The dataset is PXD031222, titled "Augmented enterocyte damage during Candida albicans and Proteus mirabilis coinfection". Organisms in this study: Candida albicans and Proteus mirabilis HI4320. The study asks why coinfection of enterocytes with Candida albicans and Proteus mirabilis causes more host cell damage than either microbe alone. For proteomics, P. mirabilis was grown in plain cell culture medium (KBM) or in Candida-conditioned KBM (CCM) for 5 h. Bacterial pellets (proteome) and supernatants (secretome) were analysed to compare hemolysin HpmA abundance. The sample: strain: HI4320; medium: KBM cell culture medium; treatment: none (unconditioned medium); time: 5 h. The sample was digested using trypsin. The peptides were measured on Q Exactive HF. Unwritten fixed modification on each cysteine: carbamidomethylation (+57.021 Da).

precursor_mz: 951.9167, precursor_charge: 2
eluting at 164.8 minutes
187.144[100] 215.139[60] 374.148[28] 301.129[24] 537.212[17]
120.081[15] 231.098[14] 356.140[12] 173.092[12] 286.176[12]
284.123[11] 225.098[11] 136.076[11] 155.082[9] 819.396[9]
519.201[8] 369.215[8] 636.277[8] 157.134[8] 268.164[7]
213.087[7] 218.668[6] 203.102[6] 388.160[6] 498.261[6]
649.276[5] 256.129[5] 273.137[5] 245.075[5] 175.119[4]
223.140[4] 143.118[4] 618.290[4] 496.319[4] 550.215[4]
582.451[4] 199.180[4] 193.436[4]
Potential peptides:
#1 TLATEMADEFSAVYHSM: fairly confident, 90%
Modified residues: none
Elemental formula: C82H123N19O29S2
Monoisotopic mass: 1901.8176 Da
Precursor error: +0.7 ppm
Explained intensity: 83%
Protein match: Aminopeptidase N (pepN, B4EVC1)
Location: 647-663
Observed mass: 1901.819 Da
Residues the ladder does not order: T1-L2, T4-A12, H15-M17
Peak labels:
374.148 → y(3)
537.212 → y(4)
636.277 → y(5)
215.139 → b(2)
286.176 → b(3)
356.140 → y(3)-H2O
519.201 → y(4)-H2O
268.164 → b(3)-H2O
369.215 → b(4)-H2O
498.261 → b(5)-H2O
187.144 → a(2)
155.082 → int(AT-H2O)
173.092 → int(AT)
203.102 → int(TE-CO)
213.087 → int(TE-H2O)
225.098 → int(HS)
231.098 → int(TE)
245.075 → int(DE)
273.137 → int(YH-CO)
301.129 → int(YH)
388.160 → int(YHS)
120.081 → imm. F
136.076 → imm. Y